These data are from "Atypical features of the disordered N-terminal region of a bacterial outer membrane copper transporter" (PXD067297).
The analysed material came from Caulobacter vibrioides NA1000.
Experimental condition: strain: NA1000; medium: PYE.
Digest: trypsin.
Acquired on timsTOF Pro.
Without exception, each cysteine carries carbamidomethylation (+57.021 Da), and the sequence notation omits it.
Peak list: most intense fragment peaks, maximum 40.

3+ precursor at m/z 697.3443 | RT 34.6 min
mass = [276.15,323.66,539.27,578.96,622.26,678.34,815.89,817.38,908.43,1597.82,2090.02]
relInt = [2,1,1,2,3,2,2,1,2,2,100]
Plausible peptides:
1. [Gln->pyro-Glu]-QMLHEIGREPTPEELAEK, probability 90%
Molecular formula: C90H144N24O31S; Theoretical neutral mass: 2089.0150 Da; Precursor error: -1.9 ppm; Backbone bonds with an ion: 7 of 17; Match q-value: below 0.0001; Protein: RNA polymerase sigma factor RpoD (rpoD, P52324); Species: Caulobacter vibrioides; Measured neutral mass: 2089.011 Da; Order not fixed by the main ion series: Q1-L3, G7-E9, P10-E14, L15-A16, E17-K18
Explained peaks: parent (2090.02); b5 (622.26); y14 (1597.82); y12²⁺ (678.34); y2 (276.15); b14²⁺ (815.89); y15³⁺ (578.96); b9²⁺ (539.27)